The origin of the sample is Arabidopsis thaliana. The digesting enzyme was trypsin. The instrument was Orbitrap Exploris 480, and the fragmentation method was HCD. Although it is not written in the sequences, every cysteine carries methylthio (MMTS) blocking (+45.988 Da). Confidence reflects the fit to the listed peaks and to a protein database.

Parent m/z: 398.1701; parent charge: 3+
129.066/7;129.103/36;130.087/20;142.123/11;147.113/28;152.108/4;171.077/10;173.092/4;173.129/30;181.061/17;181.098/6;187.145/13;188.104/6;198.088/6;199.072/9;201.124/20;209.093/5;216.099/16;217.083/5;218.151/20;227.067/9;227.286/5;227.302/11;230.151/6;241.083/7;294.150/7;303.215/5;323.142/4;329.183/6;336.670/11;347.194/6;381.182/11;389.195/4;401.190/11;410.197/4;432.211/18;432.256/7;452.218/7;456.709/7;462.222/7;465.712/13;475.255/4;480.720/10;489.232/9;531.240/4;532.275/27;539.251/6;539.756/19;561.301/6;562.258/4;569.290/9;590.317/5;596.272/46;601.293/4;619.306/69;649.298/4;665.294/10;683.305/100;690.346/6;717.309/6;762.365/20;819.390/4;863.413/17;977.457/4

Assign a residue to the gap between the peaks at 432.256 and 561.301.
The two peaks differ by 129.045; this matches glutamate (E), residue mass 129.043.

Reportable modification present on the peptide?
No modifications to list.

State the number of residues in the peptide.
9 residues long.

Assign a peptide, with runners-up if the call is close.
{"EDEEEEERK": "99%"}

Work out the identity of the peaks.
147.113 y1
303.215 y2
432.256 y3
561.301 y4
690.346 y5
819.390 y6
410.197 y6++
129.103 y1-H2O
130.087 y1-NH3
336.670 y5-H2O++
401.190 y6-H2O++
465.712 y7-H2O++
227.067 b2-H2O
217.083 a2